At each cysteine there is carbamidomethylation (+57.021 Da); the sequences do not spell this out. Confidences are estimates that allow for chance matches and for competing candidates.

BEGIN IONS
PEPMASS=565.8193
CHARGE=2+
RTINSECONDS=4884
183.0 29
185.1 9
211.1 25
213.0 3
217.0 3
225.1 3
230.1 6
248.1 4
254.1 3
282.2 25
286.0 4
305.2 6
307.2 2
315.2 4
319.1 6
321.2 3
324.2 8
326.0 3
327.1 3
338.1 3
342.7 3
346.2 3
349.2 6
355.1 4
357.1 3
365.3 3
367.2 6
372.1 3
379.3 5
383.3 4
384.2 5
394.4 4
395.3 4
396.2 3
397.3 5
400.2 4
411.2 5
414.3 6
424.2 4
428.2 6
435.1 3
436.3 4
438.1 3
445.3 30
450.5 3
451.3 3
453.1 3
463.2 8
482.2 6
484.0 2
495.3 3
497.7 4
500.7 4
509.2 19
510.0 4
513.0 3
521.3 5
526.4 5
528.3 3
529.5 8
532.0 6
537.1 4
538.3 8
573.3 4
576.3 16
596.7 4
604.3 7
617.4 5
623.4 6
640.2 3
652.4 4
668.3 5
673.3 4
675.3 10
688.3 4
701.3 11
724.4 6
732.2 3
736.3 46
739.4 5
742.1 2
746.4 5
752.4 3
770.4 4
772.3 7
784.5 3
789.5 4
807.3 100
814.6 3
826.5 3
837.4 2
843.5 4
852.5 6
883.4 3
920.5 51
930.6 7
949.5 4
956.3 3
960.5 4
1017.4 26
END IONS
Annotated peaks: 183.0 [a_2]; 211.1 [b_2]; 230.1 [y_2-H2O]; 248.1 [y_2]; 324.2 [b_3]; 349.2 [y_3]; 367.2 [a_4]; 445.3 [y_4-H2O]; 463.2 [y_4]; 509.2 [y_9^2]; 576.3 [y_5]; 668.3 [b_6]; 736.3 [y_6]; 807.3 [y_7]; 883.4 [b_8]; 920.5 [y_8]; 1017.4 [y_9]
Assignment: IPIACLNTTK (confidence 0.99)
Mods: only the fixed ones; Elemental formula: C49H87N13O15S; Calculated mass: 1129.6165 Da; Error: +6.6 ppm; Backbone bonds with an ion: 8 of 9; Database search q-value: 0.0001; Neutral mass: 1129.624 Da; Residues the ladder does not order: T9-K10

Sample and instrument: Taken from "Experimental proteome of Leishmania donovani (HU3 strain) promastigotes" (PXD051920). Sample source (organism): Leishmania donovani. Sample conditions: strain: HU3; material: promastigote cells; time: mid-logarithmic growth phase; medium: RPMI with 10% fetal bovine serum and hemin. Enzyme: trypsin. Spectra were acquired on LTQ Orbitrap Velos. Fragment masses are of low resolution, good to about 0.5 m/z.